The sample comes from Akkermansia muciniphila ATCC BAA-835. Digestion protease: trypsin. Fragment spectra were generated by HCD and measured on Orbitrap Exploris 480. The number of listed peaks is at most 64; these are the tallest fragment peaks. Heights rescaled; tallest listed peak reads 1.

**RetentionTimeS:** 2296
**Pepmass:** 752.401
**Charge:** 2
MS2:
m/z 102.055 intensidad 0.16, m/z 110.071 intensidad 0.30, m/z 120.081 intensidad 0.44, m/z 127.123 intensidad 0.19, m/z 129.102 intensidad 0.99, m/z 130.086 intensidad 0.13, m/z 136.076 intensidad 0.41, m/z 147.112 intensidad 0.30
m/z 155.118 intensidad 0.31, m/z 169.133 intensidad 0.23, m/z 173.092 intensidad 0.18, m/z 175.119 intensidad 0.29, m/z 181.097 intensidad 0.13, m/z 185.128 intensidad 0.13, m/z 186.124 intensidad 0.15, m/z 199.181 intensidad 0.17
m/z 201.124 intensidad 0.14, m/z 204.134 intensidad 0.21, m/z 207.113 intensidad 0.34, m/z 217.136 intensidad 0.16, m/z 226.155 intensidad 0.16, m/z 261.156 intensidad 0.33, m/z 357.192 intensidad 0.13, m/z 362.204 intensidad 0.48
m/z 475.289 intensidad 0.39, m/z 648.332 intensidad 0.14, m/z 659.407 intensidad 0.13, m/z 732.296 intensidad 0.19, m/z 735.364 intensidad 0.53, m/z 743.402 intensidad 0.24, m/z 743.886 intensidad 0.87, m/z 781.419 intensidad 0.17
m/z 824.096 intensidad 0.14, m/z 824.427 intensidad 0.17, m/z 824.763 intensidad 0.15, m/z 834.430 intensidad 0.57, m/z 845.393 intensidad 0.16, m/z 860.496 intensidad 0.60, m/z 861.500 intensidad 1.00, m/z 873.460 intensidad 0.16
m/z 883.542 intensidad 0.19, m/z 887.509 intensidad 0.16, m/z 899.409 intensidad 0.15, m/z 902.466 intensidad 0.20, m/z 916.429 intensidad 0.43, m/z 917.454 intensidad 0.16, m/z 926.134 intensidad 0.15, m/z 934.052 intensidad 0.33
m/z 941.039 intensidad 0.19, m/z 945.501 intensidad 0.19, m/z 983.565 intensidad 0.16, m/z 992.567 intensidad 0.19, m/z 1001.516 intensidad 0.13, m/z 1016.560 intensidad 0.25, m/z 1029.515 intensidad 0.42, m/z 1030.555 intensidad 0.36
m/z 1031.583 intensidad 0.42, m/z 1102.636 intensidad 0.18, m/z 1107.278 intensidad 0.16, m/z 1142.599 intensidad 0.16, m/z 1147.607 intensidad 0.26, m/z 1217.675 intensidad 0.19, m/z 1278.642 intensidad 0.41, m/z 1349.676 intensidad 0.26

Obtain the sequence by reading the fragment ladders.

With m/z 752.401 and charge 2+, the precursor has a neutral mass of 1502.787 Da.

Take water plus a proton (19.018) as the start and read the y series from the C-terminus:
y1 147.112: +128.094 = K
y2 204.134: +57.022 = G
y3 261.156: +57.022 = G
y4 362.204: +101.048 = T
y5 475.289: +113.085 = L/I
y7 659.407: +184.118 = tentatively A + L/I, order unknown
y9 887.509: +228.102 = tentatively D + L/I, or E + V, or M + P, or N + N, order unknown
y10 1016.560: +129.051 = E
y11 1147.607: +131.047 = M
y12 1278.642: +131.035 = M
y13 1349.676: +71.034 = A
Going from the last y ion to the whole peptide (MH+): 154.12 = K with the terminal +26.02

b ions: N-terminus first, starting mass one proton (1.007):
b1 155.118: +154.111 = K with the terminal +26.02
b2 226.155: +71.037 = A
b3 357.192: +131.037 = M
b? 732.296: +375.104 = a gap (residues unknown)
b? 845.393: +113.097 = L/I
b? 916.429: +71.036 = A
b? 1029.515: +113.086 = L/I
b? 1142.599: +113.084 = L/I

The complement of y 887.509 lies 115.00 from b 732.296: D

The match is [Delta:H(2)C(2)]-KAMMEDIAILTGGK (calculated mass 1502.784 Da). The steps do not tell L from I, so the letters chosen there are not shown by the ladders.

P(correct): 0.85
Interpreted peaks: 129.10 (y1-H2O+), 743.89 (parent-NH3++), 362.20 (y4+), 916.43 (b8+), 1029.52 (b9+), 1278.64 (y12+), 475.29 (y5+), 261.16 (y3+), 155.12 (b1+), 147.11 (y1+), 1147.61 (y11+), 1349.68 (y13+), 1016.56 (y10+), 743.40 (parent-H2O++), 204.13 (y2+), 127.12 (a1+), 732.30 (b6+), 226.16 (b2+), 887.51 (y9+), 845.39 (b7+), 102.06 (immonium E), 1142.60 (b10+), 899.41 (b8-NH3+), 186.12 (y2-H2O+), 357.19 (b3+), 659.41 (y7+), 1001.52 (a9+), 130.09 (y1-NH3+)